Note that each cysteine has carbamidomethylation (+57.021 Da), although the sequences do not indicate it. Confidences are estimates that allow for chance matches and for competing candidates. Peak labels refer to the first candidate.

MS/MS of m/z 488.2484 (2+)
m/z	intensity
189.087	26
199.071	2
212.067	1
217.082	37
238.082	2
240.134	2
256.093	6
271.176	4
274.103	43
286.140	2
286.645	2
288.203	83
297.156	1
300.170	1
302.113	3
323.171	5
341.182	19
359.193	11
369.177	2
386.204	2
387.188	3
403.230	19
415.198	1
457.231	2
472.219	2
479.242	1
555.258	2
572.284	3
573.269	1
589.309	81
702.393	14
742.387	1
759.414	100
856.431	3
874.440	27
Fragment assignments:
a2	189.09
b2-H2O	199.07
b2	217.08
b3-H2O	256.09
y2-NH3	271.18
b3	274.10
internal DGL	286.14
y4-NH3²⁺	286.65
y2	288.20
internal LW	300.17
internal WD	302.11
a4	359.19
b4-H2O	369.18
y3-NH3	386.20
b4	387.19
y3	403.23
internal LWD	415.20
internal DGLW	472.22
parent-H2O²⁺	479.24
b5-H2O	555.26
y4-NH3	572.28
b5	573.27
y4	589.31
y5	702.39
y6-NH3	742.39
y6	759.41
y7-H2O	856.43
y7	874.44
Proposed peptide: TDGLWDLR
How sure: confident, 99%
Other candidates: -
Calculated monoisotopic mass: 974.4821 Da
Precursor mass error: +0.1 ppm
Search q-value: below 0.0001
Source protein: NADH-ubiquinone oxidoreductase B15 subunit (CTHT_0024350, G0S5C8)
Residues: 57-64
Protein's organism: Chaetomium thermophilum
Observed mass: 974.482 Da
Stretches of unproven order: L7-R8

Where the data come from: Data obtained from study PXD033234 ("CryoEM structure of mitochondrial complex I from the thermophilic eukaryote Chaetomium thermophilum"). Sample origin: Thermochaetoides thermophila. Sample details: material: purified mitochondrial complex I. Proteins were proteolysed with trypsin. Note that the data were acquired on Orbitrap Fusion Lumos with HCD fragmentation.